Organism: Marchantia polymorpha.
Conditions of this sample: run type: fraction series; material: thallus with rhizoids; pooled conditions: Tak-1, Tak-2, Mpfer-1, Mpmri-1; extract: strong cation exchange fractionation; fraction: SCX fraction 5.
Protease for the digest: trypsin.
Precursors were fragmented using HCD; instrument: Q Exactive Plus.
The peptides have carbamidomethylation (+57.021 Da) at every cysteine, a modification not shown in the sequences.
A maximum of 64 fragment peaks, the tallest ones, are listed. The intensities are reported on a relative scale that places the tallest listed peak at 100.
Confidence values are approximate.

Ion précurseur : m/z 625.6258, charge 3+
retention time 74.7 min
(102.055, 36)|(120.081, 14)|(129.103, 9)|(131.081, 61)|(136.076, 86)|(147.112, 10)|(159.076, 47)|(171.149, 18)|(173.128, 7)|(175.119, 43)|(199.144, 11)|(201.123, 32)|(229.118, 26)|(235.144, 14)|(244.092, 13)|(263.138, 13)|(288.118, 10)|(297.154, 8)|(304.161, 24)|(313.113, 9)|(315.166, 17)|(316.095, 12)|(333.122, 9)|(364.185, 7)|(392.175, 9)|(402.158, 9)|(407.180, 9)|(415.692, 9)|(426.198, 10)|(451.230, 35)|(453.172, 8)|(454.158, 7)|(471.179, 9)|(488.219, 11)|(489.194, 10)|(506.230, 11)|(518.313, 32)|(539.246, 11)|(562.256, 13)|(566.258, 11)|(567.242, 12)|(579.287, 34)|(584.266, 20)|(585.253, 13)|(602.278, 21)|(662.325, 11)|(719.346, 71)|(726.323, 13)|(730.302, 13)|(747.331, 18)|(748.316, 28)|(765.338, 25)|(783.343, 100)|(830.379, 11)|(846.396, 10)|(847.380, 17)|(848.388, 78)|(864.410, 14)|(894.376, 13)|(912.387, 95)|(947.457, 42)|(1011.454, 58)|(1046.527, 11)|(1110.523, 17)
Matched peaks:
- 102.055: Imm-E
- 120.081: Imm-F
- 131.081: a2
- 136.076: Imm-Y
- 159.076: b2
- 171.149: int(VV-CO)
- 173.128: int(SL-CO)
- 175.119: y1
- 199.144: int(VV)
- 201.123: int(SL)
- 229.118: int(VE)
- 235.144: int(YV-CO)
- 244.092: int(EN)
- 263.138: int(YV)
- 288.118: b3
- 297.154: int(NSL-H2O)
- 304.161: y2
- 315.166: int(NSL)
- 333.122: int(GM[+15.9949]Q)
- 364.185: int(SLY)
- 392.175: y6++
- 402.158: b4
- 451.230: y3
- 471.179: b5-H2O
- 489.194: b5
- 506.230: y8++
- 562.256: y4-NH3
- 579.287: y4
- 584.266: b6-H2O
- 585.253: b6-NH3
- 602.278: b6
- 662.325: y5-CH4SO
- 719.346: y6-CH4SO
- 726.323: y5
- 747.331: b7-H2O
- 748.316: b7-NH3
- 765.338: b7
- 783.343: y6
- 846.396: b8-H2O
- 847.380: b8-NH3
- 848.388: y7-CH4SO
- 864.410: b8
- 894.376: y7-H2O
- 912.387: y7
- 947.457: y8-CH4SO
- 1011.454: y8
- 1046.527: y9-CH4SO
- 1110.523: y9
Peptide call: SAENSLYVVEGM[+15.9949]QFER (0.99)
Molecular formula: C80H123N21O29S
Calculated monoisotopic mass: 1873.8516 Da
Precursor error: +2.1 ppm
Explained intensity: 88%
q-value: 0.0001
From protein: RuBisCO large subunit-binding protein subunit beta, chloroplastic (AXG93_3040s1370, A0A176VZV5)
Protein positions: 249-264
Stretches of unproven order: S1-A2